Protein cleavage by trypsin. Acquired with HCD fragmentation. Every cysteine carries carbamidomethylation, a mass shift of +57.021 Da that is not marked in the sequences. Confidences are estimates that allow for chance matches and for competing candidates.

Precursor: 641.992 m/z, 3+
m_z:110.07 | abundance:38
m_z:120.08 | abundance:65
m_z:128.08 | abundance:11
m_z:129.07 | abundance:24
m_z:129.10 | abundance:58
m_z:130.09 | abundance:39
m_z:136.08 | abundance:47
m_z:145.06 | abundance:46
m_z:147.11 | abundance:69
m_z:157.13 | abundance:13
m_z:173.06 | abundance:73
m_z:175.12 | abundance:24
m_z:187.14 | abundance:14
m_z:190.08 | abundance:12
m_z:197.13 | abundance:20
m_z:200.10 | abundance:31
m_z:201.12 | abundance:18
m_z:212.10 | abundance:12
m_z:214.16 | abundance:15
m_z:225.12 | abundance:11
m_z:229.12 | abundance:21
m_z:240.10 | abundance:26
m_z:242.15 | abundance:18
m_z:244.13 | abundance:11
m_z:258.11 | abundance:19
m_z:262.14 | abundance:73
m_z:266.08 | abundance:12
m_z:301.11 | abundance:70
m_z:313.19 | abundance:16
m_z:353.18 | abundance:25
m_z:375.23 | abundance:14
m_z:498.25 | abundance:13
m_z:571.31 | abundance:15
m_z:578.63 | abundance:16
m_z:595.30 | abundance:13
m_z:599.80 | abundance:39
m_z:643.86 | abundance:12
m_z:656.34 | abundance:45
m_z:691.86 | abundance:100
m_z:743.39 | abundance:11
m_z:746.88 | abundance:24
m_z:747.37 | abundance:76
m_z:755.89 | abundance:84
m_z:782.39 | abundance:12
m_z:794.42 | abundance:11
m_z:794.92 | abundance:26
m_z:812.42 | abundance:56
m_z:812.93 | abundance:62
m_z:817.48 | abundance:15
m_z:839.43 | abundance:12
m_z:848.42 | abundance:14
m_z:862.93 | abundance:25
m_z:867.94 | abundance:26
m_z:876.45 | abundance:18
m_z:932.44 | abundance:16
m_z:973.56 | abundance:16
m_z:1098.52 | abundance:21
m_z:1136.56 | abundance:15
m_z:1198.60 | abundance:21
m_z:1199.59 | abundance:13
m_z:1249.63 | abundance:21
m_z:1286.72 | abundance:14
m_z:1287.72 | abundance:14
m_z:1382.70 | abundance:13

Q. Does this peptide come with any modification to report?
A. Yes. What should be reported: carbamylation on the N-terminus.

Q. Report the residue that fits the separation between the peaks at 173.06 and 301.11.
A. For a gap of 128.05, the match is glutamine (Q), with residue mass 128.06.

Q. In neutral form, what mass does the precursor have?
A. 1922.954 Da, found by subtracting 1.00728 from the m/z and multiplying the difference by 3.

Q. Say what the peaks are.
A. 147.11 is y1 | 262.14 is y2 | 375.23 is y3 | 595.30 is y5 | 1198.60 is y10 | 599.80 is y10 2+ | 656.34 is y11 2+ | 1382.70 is y12 | 691.86 is y12 2+ | 755.89 is y13 2+ | 812.42 is y14 2+ | 876.45 is y15 2+ | 173.06 is b1 | 301.11 is b2 | 129.10 is y1-H2O | 130.09 is y1-NH3 | 244.13 is y2-H2O | 746.88 is y13-H2O 2+ | 747.37 is y13-NH3 2+ | 867.94 is y15-NH3 2+ | 145.06 is a1 | 129.07 is int. AG | 200.10 is int. QA | 201.12 is int. ID-CO | 214.16 is int. QL-CO | 229.12 is int. ID | 242.15 is int. QL | 313.19 is int. LQA | 120.08 is Imm-F | 136.08 is Imm-Y | 812.93 is y14 2+ isotope

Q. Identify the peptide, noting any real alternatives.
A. [+43.0058]-EQLQALNDRFAGYIDK - 90%

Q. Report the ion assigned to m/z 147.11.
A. The ion y1 accounts for m/z 147.11: the last residue (K), charge 1+.

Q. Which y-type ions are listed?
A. y1, y2, y3, y5, y10, y11, y12, y13, y14 and y15.